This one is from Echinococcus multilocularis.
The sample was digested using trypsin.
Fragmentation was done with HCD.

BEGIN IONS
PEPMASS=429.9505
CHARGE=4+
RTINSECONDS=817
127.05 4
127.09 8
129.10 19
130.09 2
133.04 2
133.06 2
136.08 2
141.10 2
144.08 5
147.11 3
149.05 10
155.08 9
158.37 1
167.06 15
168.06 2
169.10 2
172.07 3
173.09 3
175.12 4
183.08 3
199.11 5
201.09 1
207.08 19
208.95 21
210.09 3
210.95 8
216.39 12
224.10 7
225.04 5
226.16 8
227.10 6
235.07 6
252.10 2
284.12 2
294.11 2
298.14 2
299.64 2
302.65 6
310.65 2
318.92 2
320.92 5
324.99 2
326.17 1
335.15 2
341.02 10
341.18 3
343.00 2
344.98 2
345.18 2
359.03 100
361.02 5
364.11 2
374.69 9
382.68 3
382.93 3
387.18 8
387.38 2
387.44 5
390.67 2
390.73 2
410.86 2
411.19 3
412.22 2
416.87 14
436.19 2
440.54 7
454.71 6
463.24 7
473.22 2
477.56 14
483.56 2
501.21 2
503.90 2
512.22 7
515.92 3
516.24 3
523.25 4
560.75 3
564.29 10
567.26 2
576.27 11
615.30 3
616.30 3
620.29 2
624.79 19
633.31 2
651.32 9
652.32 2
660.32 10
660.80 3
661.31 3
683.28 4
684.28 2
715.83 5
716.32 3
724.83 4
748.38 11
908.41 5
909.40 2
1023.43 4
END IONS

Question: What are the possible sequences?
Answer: NGPEAPKDC(+57.02)PSTC(+57.02)RK
Confidence in the match: 99%

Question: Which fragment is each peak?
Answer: 129.10 [y1-H2O], 130.09 [y1-NH3], 133.04 [imm C(cam)], 144.08 [a2], 147.11 [y1], 172.07 [b2], 252.10 [b3-NH3], 284.12 [int. GPE], 298.14 [int. PEA], 326.17 [y5²⁺], 341.18 [int. PKD], 374.69 [y6²⁺], 387.18 [y13⁴⁺], 387.44 [y13⁴⁺ isotope], 412.22 [int. APKD], 416.87 [y10³⁺], 440.54 [y11³⁺], 454.71 [y7²⁺], 463.24 [y3], 483.56 [y12³⁺], 501.21 [int. PKDC(+57.02)], 512.22 [y8²⁺], 515.92 [y13³⁺], 564.29 [y4], 567.26 [y9-H2O²⁺], 576.27 [y9²⁺], 624.79 [y10²⁺], 633.31 [y5-H2O], 651.32 [y5], 660.32 [y11²⁺], 715.83 [y12-H2O²⁺], 716.32 [y12-NH3²⁺], 724.83 [y12²⁺], 748.38 [y6], 908.41 [y7], 1023.43 [y8]